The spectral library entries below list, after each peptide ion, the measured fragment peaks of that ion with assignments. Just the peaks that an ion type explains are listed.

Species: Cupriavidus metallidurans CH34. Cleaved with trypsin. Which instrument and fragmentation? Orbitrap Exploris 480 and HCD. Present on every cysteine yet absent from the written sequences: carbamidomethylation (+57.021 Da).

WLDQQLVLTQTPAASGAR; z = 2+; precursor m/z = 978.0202
159.092  0.15 (imm W)
175.118  0.19 (y1+)
214.154  0.05 (internal QL-CO)
242.151  0.05 (internal QL)
244.092  0.09 (internal DQ)
257.124  0.07 (internal QQ)
272.176  0.20 (a2+)
300.171  0.15 (b2+)
303.177  0.07 (y3+)
372.150  0.13 (internal DQQ)
415.199  0.13 (b3+)
485.236  0.17 (internal LDQQ)
526.231  0.05 (b4-NH3+)
629.335  0.45 (y7+)
654.289  0.07 (b5-NH3+)
671.315  0.11 (b5+)
730.386  0.23 (y8+)
767.372  0.06 (b6-NH3+)
784.407  0.08 (b6+)
858.436  0.21 (y9+)
959.489  0.72 (y10+)
1054.560  0.05 (y11-H2O+)
1072.572  1.00 (y11+)
1171.646  0.76 (y12+)
1284.729  0.47 (y13+)
1412.778  0.14 (y14+)
1655.858  0.13 (y16+)
Estimated probability: 0.99

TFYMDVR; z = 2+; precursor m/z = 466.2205
120.081  0.58 (imm F)
136.075  0.24 (imm Y)
158.092  0.12 (y1-NH3+)
175.119  0.86 (y1+)
221.128  1.00 (a2+)
249.123  0.13 (b2+)
274.187  0.71 (y2+)
683.317  0.46 (y5+)
Estimated probability: 0.95

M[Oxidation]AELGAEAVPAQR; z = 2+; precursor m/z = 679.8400
155.081  0.15 (b2-CH4SO+)
175.118  0.19 (y1+)
191.085  0.31 (a2+)
201.087  0.04 (internal AE)
219.079  0.79 (b2+)
284.124  0.17 (b3-CH4SO+)
286.150  0.04 (y2-NH3+)
297.155  0.04 (internal PAQ)
303.177  0.05 (y2+)
329.147  0.04 (internal GAEA)
330.112  0.04 (b3-H2O+)
348.122  0.61 (b3+)
397.210  0.05 (b4-CH4SO+)
454.239  0.22 (y4-NH3+)
461.208  0.04 (b4+)
471.267  0.72 (y4+)
570.335  0.15 (y5+)
641.373  0.31 (y6+)
770.415  0.30 (y7+)
841.452  0.23 (y8+)
898.474  1.00 (y9+)
1011.557  0.56 (y10+)
1122.584  0.05 (y11-H2O+)
1140.593  0.21 (y11+)
1211.634  0.06 (y12+)
Estimated probability: 0.99

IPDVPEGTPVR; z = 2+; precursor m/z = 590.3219
175.119  0.42 (y1+)
312.155  0.25 (internal PDV)
326.171  0.18 (b3+)
378.204  0.13 (y7++)
529.313  0.12 (y5+)
755.404  1.00 (y7+)
854.468  0.12 (y8+)
969.499  0.19 (y9+)
Estimated probability: 0.99

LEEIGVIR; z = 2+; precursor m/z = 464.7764
102.055  0.24 (imm E)
129.102  0.20 (internal GV-CO)
157.096  0.09 (internal GV)
158.092  0.09 (y1-NH3+)
175.118  0.54 (y1+)
215.139  0.92 (a2+)
243.133  0.59 (b2+)
259.092  0.07 (internal EE)
271.176  0.15 (y2-NH3+)
288.203  0.12 (y2+)
372.175  0.14 (b3+)
387.271  0.37 (y3+)
444.292  0.62 (y4+)
557.376  0.46 (y5+)
668.408  0.12 (y6-H2O+)
686.419  1.00 (y6+)
797.449  0.10 (y7-H2O+)
815.461  0.48 (y7+)
Estimated probability: 0.99